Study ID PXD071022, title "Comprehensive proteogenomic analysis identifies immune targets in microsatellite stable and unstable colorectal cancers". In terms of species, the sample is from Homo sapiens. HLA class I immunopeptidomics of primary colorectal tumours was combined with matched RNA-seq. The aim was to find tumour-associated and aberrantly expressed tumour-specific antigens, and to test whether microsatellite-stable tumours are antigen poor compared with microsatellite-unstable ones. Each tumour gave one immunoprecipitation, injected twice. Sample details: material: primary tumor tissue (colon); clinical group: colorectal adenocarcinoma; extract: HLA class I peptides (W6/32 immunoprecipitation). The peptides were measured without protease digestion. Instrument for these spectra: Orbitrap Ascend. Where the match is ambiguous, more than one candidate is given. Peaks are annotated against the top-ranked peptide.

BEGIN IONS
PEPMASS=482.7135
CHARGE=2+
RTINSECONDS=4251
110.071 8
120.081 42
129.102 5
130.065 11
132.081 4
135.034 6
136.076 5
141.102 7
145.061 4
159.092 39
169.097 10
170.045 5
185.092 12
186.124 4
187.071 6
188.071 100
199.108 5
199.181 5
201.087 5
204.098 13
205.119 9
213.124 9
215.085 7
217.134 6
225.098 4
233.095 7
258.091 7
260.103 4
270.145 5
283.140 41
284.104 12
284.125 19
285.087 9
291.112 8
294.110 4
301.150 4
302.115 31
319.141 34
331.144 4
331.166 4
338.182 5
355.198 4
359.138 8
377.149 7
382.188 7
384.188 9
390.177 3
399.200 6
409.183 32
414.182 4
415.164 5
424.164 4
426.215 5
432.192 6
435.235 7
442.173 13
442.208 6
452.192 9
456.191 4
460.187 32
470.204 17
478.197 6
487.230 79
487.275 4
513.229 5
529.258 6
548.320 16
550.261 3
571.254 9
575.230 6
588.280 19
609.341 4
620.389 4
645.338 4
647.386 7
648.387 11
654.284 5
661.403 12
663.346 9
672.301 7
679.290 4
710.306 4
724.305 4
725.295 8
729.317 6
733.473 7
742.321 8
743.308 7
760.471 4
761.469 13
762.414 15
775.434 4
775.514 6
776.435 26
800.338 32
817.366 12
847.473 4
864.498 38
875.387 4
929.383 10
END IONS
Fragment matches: 319.141 = y2; 390.177 = y3; 487.230 = y4; 588.280 = y5; 145.061 = b2; 377.149 = b4; 478.197 = b5; 302.115 = y2-NH3; 470.204 = y4-NH3; 571.254 = y5-NH3; 672.301 = y6-NH3; 258.091 = b3-H2O; 359.138 = b4-H2O; 460.187 = b5-H2O; 742.321 = b8-H2O; 743.308 = b8-NH3; 270.145 = int(TPA); 283.140 = int(PAN); 384.188 = int(TPAN); 159.092 = immonium W
Top candidate: GSMTTPANW (near certain, 99%)
Intensity explained: 32% | Backbone bonds with an ion: 5 of 8 | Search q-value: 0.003 | Source protein: Platelet-activating factor acetylhydrolase (PLA2G7, Q13093) | Neutral mass: 963.412 Da